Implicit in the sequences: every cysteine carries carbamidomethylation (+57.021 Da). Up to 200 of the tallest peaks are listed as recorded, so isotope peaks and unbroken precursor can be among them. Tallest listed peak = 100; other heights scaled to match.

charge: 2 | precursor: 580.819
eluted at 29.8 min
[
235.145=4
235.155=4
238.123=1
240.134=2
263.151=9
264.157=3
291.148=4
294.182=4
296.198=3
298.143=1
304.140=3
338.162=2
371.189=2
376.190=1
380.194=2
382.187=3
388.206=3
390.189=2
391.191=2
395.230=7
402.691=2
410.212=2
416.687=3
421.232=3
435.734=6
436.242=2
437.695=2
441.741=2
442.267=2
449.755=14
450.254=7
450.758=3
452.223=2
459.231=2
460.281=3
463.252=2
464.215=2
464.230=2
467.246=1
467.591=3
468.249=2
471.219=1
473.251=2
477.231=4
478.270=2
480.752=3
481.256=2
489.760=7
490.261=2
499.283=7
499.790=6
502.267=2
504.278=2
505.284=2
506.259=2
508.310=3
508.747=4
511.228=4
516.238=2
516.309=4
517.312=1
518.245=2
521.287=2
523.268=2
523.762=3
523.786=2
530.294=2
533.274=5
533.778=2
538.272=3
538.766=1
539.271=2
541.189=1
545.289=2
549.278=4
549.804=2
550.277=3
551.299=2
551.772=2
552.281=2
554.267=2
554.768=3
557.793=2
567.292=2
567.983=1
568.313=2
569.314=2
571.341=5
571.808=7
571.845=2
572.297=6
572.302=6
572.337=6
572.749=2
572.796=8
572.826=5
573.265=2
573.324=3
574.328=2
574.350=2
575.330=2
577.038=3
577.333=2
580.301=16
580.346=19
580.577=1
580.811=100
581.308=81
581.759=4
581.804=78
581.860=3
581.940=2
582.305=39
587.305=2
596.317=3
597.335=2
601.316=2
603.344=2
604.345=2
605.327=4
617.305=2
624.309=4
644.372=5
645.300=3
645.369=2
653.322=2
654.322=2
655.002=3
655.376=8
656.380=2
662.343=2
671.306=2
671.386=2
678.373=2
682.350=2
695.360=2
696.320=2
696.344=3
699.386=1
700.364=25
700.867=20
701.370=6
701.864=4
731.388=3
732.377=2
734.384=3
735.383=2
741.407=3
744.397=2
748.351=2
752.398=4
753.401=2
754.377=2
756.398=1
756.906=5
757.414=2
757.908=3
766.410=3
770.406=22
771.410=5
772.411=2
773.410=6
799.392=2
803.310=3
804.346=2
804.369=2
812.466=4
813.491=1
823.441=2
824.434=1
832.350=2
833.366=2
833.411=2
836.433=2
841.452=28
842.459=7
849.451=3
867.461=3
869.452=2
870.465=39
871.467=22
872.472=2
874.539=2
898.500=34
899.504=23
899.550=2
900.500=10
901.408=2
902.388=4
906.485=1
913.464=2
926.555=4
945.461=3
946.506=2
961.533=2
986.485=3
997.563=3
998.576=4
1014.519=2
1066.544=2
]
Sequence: YVKDFITFK [almost certain, 99%]
Molecular formula: C58H85N11O14
Calculated mass: 1159.6277 Da
Bond coverage: 8 of 8
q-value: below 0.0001
Residues the ladder does not order: none
Annotated peaks: 235.145 [a2]; 294.182 [y2]; 395.230 [y3]; 449.755 [y7 2+]; 450.254 [y7 2+ M+1]; 450.758 [y7 2+ M+2]; 477.231 [internal-DFIT]; 490.261 [internal-VKDF]; 499.283 [y8 2+]; 504.278 [internal-KDFI]; 506.259 [b4]; 508.310 [y4]; 571.808 [parent-H2O 2+]; 572.302 [parent-NH3 2+]; 653.322 [b5]; 655.376 [y5]; 656.380 [y5 M+1]; 752.398 [y6-H2O]; 753.401 [y6-H2O M+1]; 766.410 [b6]; 770.406 [y6]; 771.410 [y6 M+1]; 772.411 [y6 M+2]; 849.451 [b7-H2O]; 867.461 [b7]; 898.500 [y7]; 899.504 [y7 M+1]; 900.500 [y7 M+2]; 997.563 [y8]; 1014.519 [b8]

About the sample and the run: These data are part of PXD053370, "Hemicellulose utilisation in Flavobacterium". Taxonomy: Flavobacterium sp. F52. The sample: material: whole cells; medium: minimal A medium with glucose. Proteolytic enzyme: trypsin. The mass spectrometer was Orbitrap Fusion.